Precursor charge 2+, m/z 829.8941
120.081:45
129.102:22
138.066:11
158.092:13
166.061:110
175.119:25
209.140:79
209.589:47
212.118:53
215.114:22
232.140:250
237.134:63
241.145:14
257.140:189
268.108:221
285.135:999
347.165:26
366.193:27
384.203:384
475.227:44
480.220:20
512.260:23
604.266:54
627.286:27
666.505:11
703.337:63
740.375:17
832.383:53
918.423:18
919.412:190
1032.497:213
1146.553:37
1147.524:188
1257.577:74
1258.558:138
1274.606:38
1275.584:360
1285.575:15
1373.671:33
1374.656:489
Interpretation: FHVQN(+0.98)LSQ(+0.98)VEQDGR 0.99
Modifications: deamidation on N5 and deamidation on Q8
Chemical formula: C70H107N21O26
Mass error: +2.4 ppm
Intensity explained: 87%
Neutral mass: 1657.774 Da
Residues whose order the peaks leave open: F1-H2
Annotation: {"immonium F": 120.081, "y1-NH3": 158.092, "y1": 175.119, "int. HV-CO": 209.140, "y2-NH3": 215.114, "y2": 232.140, "int. HV": 237.134, "a2": 257.140, "b2": 285.135, "y3": 347.165, "b3-H2O": 366.193, "b3": 384.203, "y4": 475.227, "int. HVQN(+0.98)": 480.220, "b4": 512.260, "y5": 604.266, "b5": 627.286, "y6": 703.337, "b6": 740.375, "y7": 832.383, "y8": 919.412, "y9": 1032.497, "y10": 1147.524, "y11-H2O": 1257.577, "y11-NH3": 1258.558, "y11": 1275.584, "y12": 1374.656}

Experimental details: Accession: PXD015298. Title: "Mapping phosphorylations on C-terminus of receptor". In-gel trypsin digestion of the receptor–arrestin complex; peptides analysed on a Q Exactive HF in positive mode by DDA and by PRM targeting two C-terminal peptides in unphosphorylated and 1–4 phosphorylated forms. Enzymatic digestion was performed using trypsin. Data acquired on Q Exactive HF. Peaks come from MaxQuant's processed lists, in which most multiply charged fragments are given as 1+.